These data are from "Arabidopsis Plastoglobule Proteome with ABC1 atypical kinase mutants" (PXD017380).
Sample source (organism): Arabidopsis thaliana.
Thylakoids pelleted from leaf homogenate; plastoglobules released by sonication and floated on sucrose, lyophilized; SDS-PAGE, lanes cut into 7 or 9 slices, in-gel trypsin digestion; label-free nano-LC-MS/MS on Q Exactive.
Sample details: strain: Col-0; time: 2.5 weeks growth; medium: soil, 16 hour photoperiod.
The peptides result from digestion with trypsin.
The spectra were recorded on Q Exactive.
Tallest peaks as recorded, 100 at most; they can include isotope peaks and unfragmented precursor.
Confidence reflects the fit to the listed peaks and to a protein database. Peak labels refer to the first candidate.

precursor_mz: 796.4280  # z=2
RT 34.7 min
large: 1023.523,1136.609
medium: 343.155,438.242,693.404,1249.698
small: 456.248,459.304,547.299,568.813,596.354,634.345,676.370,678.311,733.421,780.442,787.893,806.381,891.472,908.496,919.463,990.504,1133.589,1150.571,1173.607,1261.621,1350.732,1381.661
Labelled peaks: 343.155 b3, 438.242 b4-H2O, 456.248 b4, 547.299 internal-PHQLA, 568.813 y10(2+), 596.354 y5, 676.370 y6-NH3, 693.404 y6, 780.442 y7, 891.472 y8-NH3, 908.496 y8, 1023.523 y9, 1136.609 y10, 1249.698 y11, 1261.621 b11, 1350.732 y12
Sequence: [Formyl]-NVTILDQSPHQLAK (highly likely, 85%); or other (less likely, 15%)
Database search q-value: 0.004